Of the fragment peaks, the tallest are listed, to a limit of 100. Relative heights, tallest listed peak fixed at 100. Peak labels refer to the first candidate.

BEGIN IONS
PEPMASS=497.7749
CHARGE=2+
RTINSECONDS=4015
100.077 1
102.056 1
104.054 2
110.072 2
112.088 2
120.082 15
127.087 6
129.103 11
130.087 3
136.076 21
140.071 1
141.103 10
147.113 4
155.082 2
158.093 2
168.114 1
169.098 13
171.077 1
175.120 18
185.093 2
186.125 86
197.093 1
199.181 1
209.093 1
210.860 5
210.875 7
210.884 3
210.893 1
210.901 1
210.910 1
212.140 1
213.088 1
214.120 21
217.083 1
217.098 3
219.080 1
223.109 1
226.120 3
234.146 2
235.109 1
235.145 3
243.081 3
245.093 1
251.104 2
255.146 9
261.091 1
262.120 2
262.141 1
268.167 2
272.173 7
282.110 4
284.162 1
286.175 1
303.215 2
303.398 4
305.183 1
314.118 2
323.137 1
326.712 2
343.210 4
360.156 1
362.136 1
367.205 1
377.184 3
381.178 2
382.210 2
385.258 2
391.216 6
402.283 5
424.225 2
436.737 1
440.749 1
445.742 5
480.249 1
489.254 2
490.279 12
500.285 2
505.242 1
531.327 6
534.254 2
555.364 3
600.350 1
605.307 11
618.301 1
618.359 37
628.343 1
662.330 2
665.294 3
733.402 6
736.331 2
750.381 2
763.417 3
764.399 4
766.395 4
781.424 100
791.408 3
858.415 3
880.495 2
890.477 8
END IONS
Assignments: 175.12 -> y1 +R; 303.22 -> y2 +K; 402.28 -> y3 +V; 531.33 -> y4 +E; 618.36 -> y5 +S; 781.42 -> y6 +Y; 391.22 -> y6(2+); 880.50 -> y7 +V; 440.75 -> y7(2+); 214.12 -> b2 +NV; 377.18 -> b3 +Y; 158.09 -> y1-NH3; 385.26 -> y3-NH3; 600.35 -> y5-H2O; 763.42 -> y6-H2O; 764.40 -> y6-NH3; 382.21 -> y6-H2O(2+); 197.09 -> b2-NH3; 360.16 -> b3-NH3; 186.13 -> a2; 489.25 -> p-NH3(2+); 217.08 -> internal SE; 223.11 -> internal YS-CO; 251.10 -> internal YS; 102.06 -> imm(E); 112.09 -> imm(R-NH3); 136.08 -> imm(Y)
Call: NVYSEVKR (prob. 99%)
Modifications: none
Formula: C43H71N13O14
Cleavages seen: 7 of 7
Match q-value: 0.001
Observed mass: 993.535 Da
Order taken from the database: none

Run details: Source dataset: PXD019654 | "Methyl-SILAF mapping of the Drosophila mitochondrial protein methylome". Species: Drosophila melanogaster. The proteins had been digested by trypsin. The data were collected using HCD fragmentation.